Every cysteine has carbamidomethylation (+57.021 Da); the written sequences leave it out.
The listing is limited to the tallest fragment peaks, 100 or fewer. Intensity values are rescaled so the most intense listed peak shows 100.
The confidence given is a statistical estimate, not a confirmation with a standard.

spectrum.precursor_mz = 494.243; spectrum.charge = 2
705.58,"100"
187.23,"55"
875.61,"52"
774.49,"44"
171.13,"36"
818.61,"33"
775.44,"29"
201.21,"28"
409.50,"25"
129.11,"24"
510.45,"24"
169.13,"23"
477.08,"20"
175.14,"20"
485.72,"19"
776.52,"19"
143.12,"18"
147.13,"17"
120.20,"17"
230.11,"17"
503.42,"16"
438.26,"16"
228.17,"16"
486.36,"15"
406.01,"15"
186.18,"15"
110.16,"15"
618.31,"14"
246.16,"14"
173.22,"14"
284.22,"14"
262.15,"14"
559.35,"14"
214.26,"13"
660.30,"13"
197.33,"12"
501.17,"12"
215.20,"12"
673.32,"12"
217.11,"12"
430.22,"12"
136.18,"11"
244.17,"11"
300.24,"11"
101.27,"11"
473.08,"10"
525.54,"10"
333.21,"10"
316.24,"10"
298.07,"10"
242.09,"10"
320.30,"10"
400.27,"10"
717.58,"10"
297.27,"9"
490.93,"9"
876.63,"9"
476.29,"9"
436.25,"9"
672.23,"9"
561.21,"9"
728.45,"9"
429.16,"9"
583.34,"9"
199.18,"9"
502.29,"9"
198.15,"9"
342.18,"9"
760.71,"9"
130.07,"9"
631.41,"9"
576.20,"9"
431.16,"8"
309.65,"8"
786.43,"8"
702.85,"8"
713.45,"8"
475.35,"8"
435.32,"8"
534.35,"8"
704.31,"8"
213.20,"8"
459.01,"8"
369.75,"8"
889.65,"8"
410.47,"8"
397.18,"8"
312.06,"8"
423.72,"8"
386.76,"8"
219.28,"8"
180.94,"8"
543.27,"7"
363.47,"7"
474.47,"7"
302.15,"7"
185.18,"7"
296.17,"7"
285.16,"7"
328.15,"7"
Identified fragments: 147.13 -> y1, 262.15 -> y2, 409.50 -> y3, 510.45 -> y4, 673.32 -> y5, 774.49 -> y6, 214.26 -> b2, 297.27 -> b3-H2O, 186.18 -> a2, 120.20 -> imm(F), 136.18 -> imm(Y), 410.47 -> y3 iso1
Sequences that fit:
- VNTYTFDK [99%]
Theoretical neutral mass: 986.4709 Da | Share of listed intensity explained: 15% | Cleavages seen: 6 of 7 | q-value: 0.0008 | Source protein: Peptide ABC transporter, periplasmic peptide-binding protein, putative (DR_0363, Q9RXF0) | Organism: Deinococcus radiodurans

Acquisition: Protein digestion was performed with trypsin. Method used for fragmentation: HCD. Fragments were measured at unit resolution, so match them within 0.5 m/z.